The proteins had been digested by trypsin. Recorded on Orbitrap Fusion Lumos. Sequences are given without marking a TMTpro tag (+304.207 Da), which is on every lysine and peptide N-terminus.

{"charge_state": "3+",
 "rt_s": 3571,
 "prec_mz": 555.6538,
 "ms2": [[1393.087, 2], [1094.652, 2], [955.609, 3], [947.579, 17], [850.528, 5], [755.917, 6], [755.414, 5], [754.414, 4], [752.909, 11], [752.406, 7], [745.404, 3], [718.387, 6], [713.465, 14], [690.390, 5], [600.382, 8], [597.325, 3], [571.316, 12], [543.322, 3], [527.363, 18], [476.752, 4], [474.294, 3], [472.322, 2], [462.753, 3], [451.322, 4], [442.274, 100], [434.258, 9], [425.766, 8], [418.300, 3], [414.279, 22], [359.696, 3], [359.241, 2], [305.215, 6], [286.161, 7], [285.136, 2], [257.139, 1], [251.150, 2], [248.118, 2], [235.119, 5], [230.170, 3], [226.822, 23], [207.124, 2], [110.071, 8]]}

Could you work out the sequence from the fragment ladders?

Precursor m/z = 555.6538, charge = 3+, neutral mass = 1663.940 Da.

From a start of water plus a proton (19.018), the y ions read from the C-terminal end:
y ion 359.241: +340.223 = residues not identified by this step
y ion 472.322: +113.081 = L/I
y ion 600.382: +128.060 = Q
y ion 713.465: +113.083 = L/I
y ion 850.528: +137.063 = H
y ion 947.579: +97.051 = P
y ion 1094.652: +147.073 = F
Subtracting the last y ion from MH+: 570.29 = tentatively C + Y, or E + H, after taking off the terminal +304.21, order unknown

Beginning at a proton (1.007), read the b ions from the N-terminus:
b1 434.258: +433.251 = E with the terminal +304.21
b2 571.316: +137.058 = H
b3 718.387: +147.071 = F

Reading, N- to C-terminus: EHFPHLQL(340.223 Da) (unresolved stretches are given as masses). Any L could be I.

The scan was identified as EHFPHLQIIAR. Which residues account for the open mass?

The gap of 340.223 is IAR, calculated 340.222.
The whole peptide comes to 1663.948 Da, against 1663.940 measured.

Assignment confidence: 99%
Peak identities:
imm. H 110.071
b2(2+) 286.161
intact tag 305.215
y3 359.241
b3(2+) 359.696
y7(2+) 425.766
b1 434.258
y4 472.322
y8(2+) 474.294
b5(2+) 476.752
a2 543.322
b2 571.316
b7(2+) 597.325
y5 600.382
a3 690.390
y6 713.465
b3 718.387
y7 850.528
y8 947.579
y9 1094.652